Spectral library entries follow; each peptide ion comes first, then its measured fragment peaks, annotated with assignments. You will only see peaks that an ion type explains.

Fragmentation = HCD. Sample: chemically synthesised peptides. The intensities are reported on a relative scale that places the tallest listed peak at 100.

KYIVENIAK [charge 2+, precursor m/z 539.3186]
129.102 [100] <y1-H2O>
130.086 [11] <y1-NH3>
136.076 [10] <immonium Y>
147.113 [15] <y1>
185.165 [4] <int. IV-CO>
200.140 [8] <y2-H2O>
201.123 [2] <y2-NH3>
213.160 [7] <int. IV>
218.150 [22] <y2>
226.082 [3] <int. EN-H2O>
228.134 [5] <int. NI>
229.117 [4] <int. VE>
244.093 [10] <int. EN>
249.160 [9] <int. YI-CO>
264.171 [4] <a2>
274.155 [8] <b2-H2O>
275.138 [8] <b2-NH3>
277.155 [11] <int. YI>
292.166 [8] <b2>
299.172 [3] <int. NIA>
331.235 [7] <y3>
339.166 [4] <int. ENI-H2O>
342.202 [4] <int. IVE>
343.161 [21] <int. VEN>
357.176 [8] <int. ENI>
376.224 [4] <int. YIV>
377.258 [3] <a3>
387.239 [7] <b3-H2O>
388.224 [3] <b3-NH3>
405.251 [6] <b3>
445.277 [14] <y4>
456.246 [20] <int. IVEN>
504.320 [4] <b4>
530.806 [2] <parent-NH3++>
556.309 [3] <y5-H2O>
557.297 [2] <y5-NH3>
574.320 [15] <y5>
616.331 [2] <b5-NH3>
633.361 [5] <b5>
656.364 [1] <y6-NH3>
673.389 [22] <y6>
730.378 [9] <b6-NH3>
747.404 [9] <b6>
769.447 [1] <y7-NH3>
786.473 [26] <y7>
832.491 [2] <a7>
843.469 [1] <b7-NH3>
860.487 [3] <b7>
932.513 [1] <y8-NH3>
949.536 [15] <y8>
Conf.: secure, 99%

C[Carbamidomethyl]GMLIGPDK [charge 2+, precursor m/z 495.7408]
127.087 [2] <int. GP-CO>
129.102 [10] <y1-H2O>
130.086 [6] <y1-NH3>
133.043 [20] <a1>
147.113 [12] <y1>
155.081 [4] <int. GP>
190.064 [9] <a2>
200.049 [2] <b2-H2O>
213.087 [3] <int. PD>
217.137 [3] <int. ML-CO>
218.059 [40] <b2>
244.129 [1] <y2-H2O>
245.133 [3] <int. ML>
262.140 [5] <y2>
270.108 [8] <int. GPD>
302.153 [4] <int. GML>
321.104 [5] <a3>
331.089 [2] <b3-H2O>
341.182 [5] <y3-H2O>
349.100 [67] <b3>
359.192 [27] <y3>
383.194 [4] <int. IGPD>
398.203 [6] <y4-H2O>
415.235 [1] <int. GMLI>
416.214 [100] <y4>
434.188 [7] <a4>
444.170 [3] <b4-H2O>
462.184 [13] <b4>
486.735 [10] <parent-H2O++>
487.227 [11] <parent-NH3++>
511.288 [2] <y5-H2O>
529.298 [44] <y5>
642.382 [37] <y6>
773.422 [23] <y7>
830.443 [28] <y8>
Conf.: secure, 99%